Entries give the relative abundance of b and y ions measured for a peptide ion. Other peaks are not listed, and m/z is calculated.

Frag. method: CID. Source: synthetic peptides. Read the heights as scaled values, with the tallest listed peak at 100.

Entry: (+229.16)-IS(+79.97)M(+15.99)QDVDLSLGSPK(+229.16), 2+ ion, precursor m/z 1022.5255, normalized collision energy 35
moz: 343.254 h: 10.6 assignment: b1
moz: 376.276 h: 63.5 assignment: y1
moz: 465.795 h: 3.5 assignment: y7++
moz: 473.328 h: 94.1 assignment: y2
moz: 510.253 h: 5.9 assignment: b2
moz: 523.308 h: 4.7 assignment: y8++
moz: 560.361 h: 18.8 assignment: y3
moz: 572.842 h: 7.1 assignment: y9++
moz: 617.382 h: 23.5 assignment: y4
moz: 630.356 h: 7.1 assignment: y10++
moz: 657.288 h: 8.2 assignment: b3
moz: 694.385 h: 4.7 assignment: y11++
moz: 730.466 h: 20.0 assignment: y5
moz: 767.903 h: 15.3 assignment: y12++
moz: 785.347 h: 9.4 assignment: b4
moz: 817.498 h: 37.7 assignment: y6
moz: 851.402 h: 15.3 assignment: y13++
moz: 900.374 h: 41.2 assignment: b5
moz: 930.582 h: 100.0 assignment: y7
moz: 999.442 h: 57.6 assignment: b6
moz: 1045.609 h: 16.5 assignment: y8
moz: 1114.469 h: 28.2 assignment: b7
moz: 1144.677 h: 42.4 assignment: y9
moz: 1227.553 h: 17.6 assignment: b8
moz: 1259.704 h: 20.0 assignment: y10
moz: 1314.585 h: 7.1 assignment: b9
moz: 1387.763 h: 8.2 assignment: y11
moz: 1427.669 h: 8.2 assignment: b10
moz: 1484.691 h: 5.9 assignment: b11
moz: 1534.798 h: 9.4 assignment: y12
moz: 1571.723 h: 7.1 assignment: b12
moz: 1668.775 h: 12.9 assignment: b13
moz: 1701.797 h: 4.7 assignment: y13

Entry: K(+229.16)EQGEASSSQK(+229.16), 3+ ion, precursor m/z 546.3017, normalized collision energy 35
moz: 244.158 h: 5.0 assignment: b2++
moz: 252.671 h: 3.0 assignment: y2++
moz: 296.187 h: 5.0 assignment: y3++
moz: 336.698 h: 4.0 assignment: b4++
moz: 339.703 h: 5.0 assignment: y4++
moz: 376.276 h: 70.0 assignment: y1
moz: 383.219 h: 14.0 assignment: y5++
moz: 401.219 h: 12.0 assignment: b5++
moz: 418.737 h: 13.0 assignment: y6++
moz: 436.737 h: 45.0 assignment: b6++
moz: 480.253 h: 57.0 assignment: b7++
moz: 483.259 h: 5.0 assignment: y7++
moz: 487.308 h: 12.0 assignment: b2
moz: 504.334 h: 65.0 assignment: y2
moz: 511.769 h: 7.0 assignment: y8++
moz: 523.769 h: 70.0 assignment: b8++
moz: 567.285 h: 52.0 assignment: b9++
moz: 575.799 h: 7.0 assignment: y9++
moz: 591.366 h: 47.0 assignment: y3
moz: 615.366 h: 5.0 assignment: b3
moz: 631.315 h: 100.0 assignment: b10++
moz: 640.320 h: 4.0 assignment: y10++
moz: 672.388 h: 28.0 assignment: b4
moz: 678.398 h: 22.0 assignment: y4
moz: 765.430 h: 22.0 assignment: y5
moz: 801.430 h: 9.0 assignment: b5
moz: 836.468 h: 5.0 assignment: y6
moz: 872.468 h: 11.0 assignment: b6
moz: 959.500 h: 6.0 assignment: b7
moz: 1046.532 h: 1.0 assignment: b8

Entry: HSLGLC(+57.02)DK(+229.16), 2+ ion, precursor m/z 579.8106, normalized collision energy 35
moz: 225.098 h: 48.0 assignment: b2
moz: 254.648 h: 2.0 assignment: b5++
moz: 338.182 h: 10.0 assignment: b3
moz: 376.276 h: 59.0 assignment: y1
moz: 382.712 h: 3.0 assignment: y4++
moz: 392.176 h: 3.0 assignment: b7++
moz: 395.204 h: 8.0 assignment: b4
moz: 411.223 h: 7.0 assignment: y5++
moz: 467.765 h: 9.0 assignment: y6++
moz: 491.303 h: 32.0 assignment: y2
moz: 508.288 h: 30.0 assignment: b5
moz: 511.281 h: 16.0 assignment: y7++
moz: 651.333 h: 85.0 assignment: y3
moz: 668.318 h: 9.0 assignment: b6
moz: 764.417 h: 21.0 assignment: y4
moz: 783.345 h: 29.0 assignment: b7
moz: 821.439 h: 92.0 assignment: y5
moz: 934.523 h: 100.0 assignment: y6
moz: 1021.555 h: 29.0 assignment: y7

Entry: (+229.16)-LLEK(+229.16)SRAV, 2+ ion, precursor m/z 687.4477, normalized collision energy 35
moz: 343.254 h: 34.0 assignment: b1
moz: 345.224 h: 18.0 assignment: y3
moz: 395.261 h: 12.0 assignment: y5++
moz: 432.257 h: 13.0 assignment: y4
moz: 456.338 h: 25.0 assignment: b2
moz: 459.782 h: 3.0 assignment: y6++
moz: 471.823 h: 10.0 assignment: b4++
moz: 515.339 h: 13.0 assignment: b5++
moz: 516.324 h: 12.0 assignment: y7++
moz: 585.381 h: 81.0 assignment: b3
moz: 593.390 h: 96.0 assignment: b6++
moz: 628.908 h: 100.0 assignment: b7++
moz: 789.514 h: 61.0 assignment: y5
moz: 918.557 h: 33.0 assignment: y6
moz: 942.639 h: 8.0 assignment: b4
moz: 1029.671 h: 6.0 assignment: b5
moz: 1031.641 h: 65.0 assignment: y7

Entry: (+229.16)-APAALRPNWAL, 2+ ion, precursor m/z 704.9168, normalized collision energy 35
moz: 301.207 h: 31.0 assignment: b1
moz: 398.260 h: 4.0 assignment: b2
moz: 405.263 h: 6.0 assignment: b6++
moz: 453.790 h: 2.0 assignment: b7++
moz: 469.297 h: 5.0 assignment: b3
moz: 510.811 h: 4.0 assignment: b8++
moz: 540.334 h: 7.0 assignment: b4
moz: 554.817 h: 2.0 assignment: y10++
moz: 600.314 h: 6.0 assignment: y5
moz: 603.851 h: 11.0 assignment: b9++
moz: 639.369 h: 20.0 assignment: b10++
moz: 653.418 h: 6.0 assignment: b5
moz: 756.415 h: 3.0 assignment: y6
moz: 809.519 h: 8.0 assignment: b6
moz: 869.499 h: 4.0 assignment: y7
moz: 906.572 h: 1.0 assignment: b7
moz: 940.536 h: 4.0 assignment: y8
moz: 1011.573 h: 3.0 assignment: y9
moz: 1020.615 h: 1.0 assignment: b8
moz: 1108.626 h: 100.0 assignment: y10

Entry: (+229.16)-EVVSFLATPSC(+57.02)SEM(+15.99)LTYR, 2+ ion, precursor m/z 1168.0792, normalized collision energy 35
moz: 359.213 h: 12.0 assignment: b1
moz: 439.230 h: 3.0 assignment: y3
moz: 458.281 h: 27.0 assignment: b2
moz: 552.314 h: 2.0 assignment: y4
moz: 557.350 h: 35.0 assignment: b3
moz: 644.382 h: 26.0 assignment: b4
moz: 699.349 h: 5.0 assignment: y5
moz: 772.858 h: 2.0 assignment: y13++
moz: 791.450 h: 47.0 assignment: b5
moz: 828.392 h: 1.0 assignment: y6
moz: 904.534 h: 85.0 assignment: b6
moz: 915.424 h: 3.0 assignment: y7
moz: 975.571 h: 89.0 assignment: b7
moz: 1075.455 h: 8.0 assignment: y8
moz: 1076.619 h: 100.0 assignment: b8
moz: 1259.539 h: 97.0 assignment: y10
moz: 1260.704 h: 39.0 assignment: b10
moz: 1360.587 h: 42.0 assignment: y11
moz: 1420.734 h: 1.0 assignment: b11
moz: 1431.624 h: 39.0 assignment: y12
moz: 1544.708 h: 20.0 assignment: y13
moz: 1636.809 h: 6.0 assignment: b13
moz: 1691.777 h: 9.0 assignment: y14
moz: 1778.809 h: 17.0 assignment: y15
moz: 1783.844 h: 2.0 assignment: b14
moz: 1877.877 h: 9.0 assignment: y16
moz: 1896.928 h: 1.0 assignment: b15
moz: 1976.946 h: 4.0 assignment: y17

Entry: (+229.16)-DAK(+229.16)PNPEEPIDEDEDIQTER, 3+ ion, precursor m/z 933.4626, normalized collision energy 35
moz: 345.197 h: 9.0 assignment: b1
moz: 387.250 h: 6.0 assignment: b3++
moz: 405.209 h: 2.0 assignment: y3
moz: 416.234 h: 2.0 assignment: b2
moz: 435.776 h: 1.0 assignment: b4++
moz: 492.798 h: 23.0 assignment: b5++
moz: 533.268 h: 4.0 assignment: y4
moz: 541.324 h: 4.0 assignment: b6++
moz: 567.749 h: 1.0 assignment: y9++
moz: 605.845 h: 42.0 assignment: b7++
moz: 646.352 h: 35.0 assignment: y5
moz: 670.367 h: 100.0 assignment: b8++
moz: 681.805 h: 2.0 assignment: y11++
moz: 718.893 h: 11.0 assignment: b9++
moz: 730.331 h: 8.0 assignment: y12++
moz: 761.379 h: 11.0 assignment: y6
moz: 773.492 h: 16.0 assignment: b3
moz: 775.435 h: 14.0 assignment: b10++
moz: 832.948 h: 39.0 assignment: b11++
moz: 890.421 h: 20.0 assignment: y7
moz: 897.470 h: 7.0 assignment: b12++
moz: 907.900 h: 4.0 assignment: y15++
moz: 954.983 h: 13.0 assignment: b13++
moz: 984.588 h: 15.0 assignment: b5
moz: 1005.448 h: 11.0 assignment: y8
moz: 1013.448 h: 2.0 assignment: y17++
moz: 1077.018 h: 25.0 assignment: b15++
moz: 1133.560 h: 5.0 assignment: b16++
moz: 1134.491 h: 31.0 assignment: y9
moz: 1192.077 h: 2.0 assignment: y18++
moz: 1197.589 h: 5.0 assignment: b17++
moz: 1210.683 h: 5.0 assignment: b7
moz: 1249.518 h: 18.0 assignment: y10
moz: 1312.634 h: 12.0 assignment: b19++
moz: 1339.726 h: 14.0 assignment: b8
moz: 1362.602 h: 4.0 assignment: y11
moz: 1459.655 h: 49.0 assignment: y12
moz: 1588.697 h: 9.0 assignment: y13
moz: 1814.793 h: 7.0 assignment: y15

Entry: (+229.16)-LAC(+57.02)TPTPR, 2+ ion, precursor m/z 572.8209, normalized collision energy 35
moz: 175.119 h: 10.0 assignment: y1
moz: 272.172 h: 15.0 assignment: y2
moz: 286.164 h: 1.0 assignment: y5++
moz: 343.254 h: 41.0 assignment: b1
moz: 366.179 h: 3.0 assignment: y6++
moz: 373.219 h: 5.0 assignment: y3
moz: 401.697 h: 2.0 assignment: y7++
moz: 414.291 h: 31.0 assignment: b2
moz: 470.272 h: 21.0 assignment: y4
moz: 574.322 h: 2.0 assignment: b3
moz: 675.370 h: 67.0 assignment: b4
moz: 731.350 h: 36.0 assignment: y6
moz: 772.422 h: 5.0 assignment: b5
moz: 802.388 h: 100.0 assignment: y7
moz: 873.470 h: 91.0 assignment: b6
moz: 970.523 h: 16.0 assignment: b7

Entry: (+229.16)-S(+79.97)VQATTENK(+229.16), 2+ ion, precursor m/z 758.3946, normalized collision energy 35
moz: 360.708 h: 3.6 assignment: y4++
moz: 376.276 h: 71.5 assignment: y1
moz: 397.169 h: 26.2 assignment: b1
moz: 411.232 h: 6.0 assignment: y5++
moz: 490.319 h: 51.2 assignment: y2
moz: 496.237 h: 15.5 assignment: b2
moz: 510.780 h: 7.1 assignment: y7++
moz: 560.314 h: 13.1 assignment: y8++
moz: 619.361 h: 48.8 assignment: y3
moz: 624.296 h: 39.3 assignment: b3
moz: 695.333 h: 100.0 assignment: b4
moz: 720.409 h: 84.5 assignment: y4
moz: 796.380 h: 4.8 assignment: b5
moz: 821.457 h: 54.8 assignment: y5
moz: 892.494 h: 57.2 assignment: y6
moz: 897.428 h: 4.8 assignment: b6
moz: 1020.552 h: 52.4 assignment: y7
moz: 1026.471 h: 14.3 assignment: b7
moz: 1119.621 h: 51.2 assignment: y8
moz: 1140.514 h: 21.4 assignment: b8

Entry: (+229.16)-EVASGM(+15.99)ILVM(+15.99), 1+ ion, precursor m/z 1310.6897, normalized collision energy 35
moz: 458.281 h: 3.0 assignment: b2
moz: 529.318 h: 6.0 assignment: b3
moz: 616.350 h: 5.0 assignment: b4
moz: 673.372 h: 6.0 assignment: b5
moz: 820.407 h: 14.0 assignment: b6
moz: 853.416 h: 1.0 assignment: y8
moz: 933.491 h: 26.0 assignment: b7
moz: 952.484 h: 1.0 assignment: y9
moz: 1046.575 h: 46.0 assignment: b8
moz: 1145.644 h: 100.0 assignment: b9

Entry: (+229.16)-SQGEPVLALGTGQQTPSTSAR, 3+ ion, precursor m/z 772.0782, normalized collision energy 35
moz: 246.156 h: 2.0 assignment: y2
moz: 317.202 h: 2.0 assignment: b1
moz: 333.188 h: 9.8 assignment: y3
moz: 434.236 h: 5.9 assignment: y4
moz: 445.261 h: 2.0 assignment: b2
moz: 488.246 h: 5.9 assignment: y9++
moz: 502.282 h: 3.9 assignment: b3
moz: 516.757 h: 3.9 assignment: y10++
moz: 521.268 h: 5.9 assignment: y5
moz: 567.281 h: 7.8 assignment: y11++
moz: 595.792 h: 9.8 assignment: y12++
moz: 618.321 h: 100.0 assignment: y6
moz: 631.325 h: 19.6 assignment: b4
moz: 652.334 h: 23.5 assignment: y13++
moz: 687.852 h: 15.7 assignment: y14++
moz: 719.368 h: 68.6 assignment: y7
moz: 728.378 h: 37.3 assignment: b5
moz: 744.394 h: 62.8 assignment: y15++
moz: 793.928 h: 3.9 assignment: y16++
moz: 827.446 h: 21.6 assignment: b6
moz: 842.455 h: 13.7 assignment: y17++
moz: 847.427 h: 33.3 assignment: y8
moz: 906.976 h: 9.8 assignment: y18++
moz: 935.487 h: 5.9 assignment: y19++
moz: 940.530 h: 21.6 assignment: b7
moz: 975.485 h: 19.6 assignment: y9
moz: 999.516 h: 7.8 assignment: y20++
moz: 1011.567 h: 27.5 assignment: b8
moz: 1032.507 h: 17.6 assignment: y10
moz: 1124.651 h: 23.5 assignment: b9
moz: 1133.555 h: 3.9 assignment: y11
moz: 1181.673 h: 7.8 assignment: b10
moz: 1190.576 h: 9.8 assignment: y12
moz: 1282.720 h: 3.9 assignment: b11
moz: 1339.742 h: 2.0 assignment: b12

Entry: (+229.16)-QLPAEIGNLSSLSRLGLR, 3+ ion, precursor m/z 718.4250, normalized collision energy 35
moz: 345.224 h: 2.0 assignment: y3
moz: 358.229 h: 30.0 assignment: b1
moz: 451.283 h: 1.0 assignment: y8++
moz: 458.309 h: 6.0 assignment: y4
moz: 471.313 h: 32.0 assignment: b2
moz: 494.799 h: 2.0 assignment: y9++
moz: 551.341 h: 2.0 assignment: y10++
moz: 568.366 h: 1.0 assignment: b3
moz: 608.362 h: 2.0 assignment: y11++
moz: 614.410 h: 2.0 assignment: y5
moz: 636.873 h: 5.0 assignment: y12++
moz: 639.403 h: 10.0 assignment: b4
moz: 693.415 h: 58.0 assignment: y13++
moz: 701.442 h: 4.0 assignment: y6
moz: 757.936 h: 2.0 assignment: y14++
moz: 768.445 h: 47.0 assignment: b5
moz: 793.455 h: 4.0 assignment: y15++
moz: 814.526 h: 2.0 assignment: y7
moz: 841.981 h: 100.0 assignment: y16++
moz: 848.483 h: 9.0 assignment: b14++
moz: 881.529 h: 10.0 assignment: b6
moz: 898.523 h: 45.0 assignment: y17++
moz: 901.558 h: 2.0 assignment: y8
moz: 905.025 h: 2.0 assignment: b15++
moz: 933.536 h: 17.0 assignment: b16++
moz: 938.551 h: 6.0 assignment: b7
moz: 988.590 h: 3.0 assignment: y9
moz: 990.078 h: 25.0 assignment: b17++
moz: 1052.594 h: 8.0 assignment: b8
moz: 1165.678 h: 2.0 assignment: b9

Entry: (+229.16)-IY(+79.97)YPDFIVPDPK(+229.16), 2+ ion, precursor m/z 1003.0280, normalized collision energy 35
moz: 343.254 h: 2.0 assignment: b1
moz: 376.276 h: 8.0 assignment: y1
moz: 473.328 h: 100.0 assignment: y2
moz: 586.284 h: 2.0 assignment: b2
moz: 588.355 h: 1.0 assignment: y3
moz: 685.408 h: 27.0 assignment: y4
moz: 749.347 h: 7.0 assignment: b3
moz: 784.477 h: 7.0 assignment: y5
moz: 846.400 h: 2.0 assignment: b4
moz: 897.561 h: 4.0 assignment: y6
moz: 961.427 h: 27.0 assignment: b5
moz: 1044.629 h: 11.0 assignment: y7
moz: 1108.495 h: 3.0 assignment: b6
moz: 1159.656 h: 1.0 assignment: y8
moz: 1221.579 h: 14.0 assignment: b7
moz: 1256.709 h: 5.0 assignment: y9
moz: 1320.648 h: 46.0 assignment: b8
moz: 1532.728 h: 68.0 assignment: b10
moz: 1629.780 h: 2.0 assignment: b11

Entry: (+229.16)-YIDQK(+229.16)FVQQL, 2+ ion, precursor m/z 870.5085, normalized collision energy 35
moz: 388.219 h: 1.0 assignment: y3
moz: 393.234 h: 17.0 assignment: b1
moz: 506.318 h: 11.0 assignment: b2
moz: 553.834 h: 18.0 assignment: b5++
moz: 621.345 h: 100.0 assignment: b3
moz: 627.368 h: 70.0 assignment: b6++
moz: 634.356 h: 2.0 assignment: y5
moz: 676.903 h: 58.0 assignment: b7++
moz: 740.932 h: 71.0 assignment: b8++
moz: 749.403 h: 24.0 assignment: b4
moz: 991.614 h: 6.0 assignment: y6
moz: 1106.661 h: 6.0 assignment: b5
moz: 1119.672 h: 40.0 assignment: y7
moz: 1234.699 h: 8.0 assignment: y8
moz: 1253.729 h: 6.0 assignment: b6
moz: 1347.783 h: 3.0 assignment: y9
moz: 1352.798 h: 7.0 assignment: b7
moz: 1480.856 h: 2.0 assignment: b8